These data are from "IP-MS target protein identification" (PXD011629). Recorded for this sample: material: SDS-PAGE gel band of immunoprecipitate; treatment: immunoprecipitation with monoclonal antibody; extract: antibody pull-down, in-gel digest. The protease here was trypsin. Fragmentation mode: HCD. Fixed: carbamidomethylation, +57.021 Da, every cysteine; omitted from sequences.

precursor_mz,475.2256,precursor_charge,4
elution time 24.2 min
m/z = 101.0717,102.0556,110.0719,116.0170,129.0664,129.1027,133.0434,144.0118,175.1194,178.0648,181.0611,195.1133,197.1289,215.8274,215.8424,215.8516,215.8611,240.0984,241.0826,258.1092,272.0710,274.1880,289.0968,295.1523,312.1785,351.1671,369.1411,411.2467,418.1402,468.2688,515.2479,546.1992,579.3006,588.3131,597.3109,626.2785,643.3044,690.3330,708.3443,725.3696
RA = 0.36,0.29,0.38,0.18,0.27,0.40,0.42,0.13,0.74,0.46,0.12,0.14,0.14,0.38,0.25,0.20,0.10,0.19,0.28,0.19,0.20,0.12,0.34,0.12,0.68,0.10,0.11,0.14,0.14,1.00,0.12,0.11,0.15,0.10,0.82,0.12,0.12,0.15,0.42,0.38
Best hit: CQEQKEEQLQEGVHR
Estimated confidence: very strong, 99%
PTMs: only the fixed ones; Calculated mass: 1896.8748 Da; Intensity explained: 65%; Bonds covered: 9 of 14; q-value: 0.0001; Precursor neutral mass: 1896.873 Da
Peak labels:
175.12: y1
312.18: y2
411.25: y3
468.27: y4
597.31: y5
725.37: y6
289.10: b2
418.14: b3
546.20: b4
295.15: y2-NH3
579.30: y5-H2O
708.34: y6-NH3
272.07: b2-NH3
133.04: a1
240.10: QE-H2O internal
258.11: QE internal
515.25: EQKE internal
101.07: immonium Q
102.06: immonium E
110.07: immonium H